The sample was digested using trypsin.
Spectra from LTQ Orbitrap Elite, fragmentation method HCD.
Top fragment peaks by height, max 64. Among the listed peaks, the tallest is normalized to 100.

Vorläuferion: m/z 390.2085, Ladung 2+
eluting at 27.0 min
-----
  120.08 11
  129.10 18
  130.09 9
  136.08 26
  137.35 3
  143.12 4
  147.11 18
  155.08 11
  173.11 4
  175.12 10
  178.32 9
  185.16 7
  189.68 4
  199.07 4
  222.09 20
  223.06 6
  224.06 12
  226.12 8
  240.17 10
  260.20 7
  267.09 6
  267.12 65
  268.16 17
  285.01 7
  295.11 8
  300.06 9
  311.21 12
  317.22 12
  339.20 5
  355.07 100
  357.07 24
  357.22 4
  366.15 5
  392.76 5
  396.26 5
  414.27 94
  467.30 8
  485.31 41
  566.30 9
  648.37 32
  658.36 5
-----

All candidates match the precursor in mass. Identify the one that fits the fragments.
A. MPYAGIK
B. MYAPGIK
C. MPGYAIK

B, sequence MYAPGIK.

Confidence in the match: very strong, 99%
Ion assignments: y1-H2O at 129.10, y1-NH3 at 130.09, immonium Y at 136.08, y1 at 147.11, internal-PG at 155.08, internal-APG at 226.12, y2 at 260.20, a2 at 267.12, internal-PGI at 268.16, b2 at 295.11, y3 at 317.22, internal-APGI at 339.20, b3 at 366.15, y4-H2O at 396.26, y4 at 414.27, y5 at 485.31, y6 at 648.37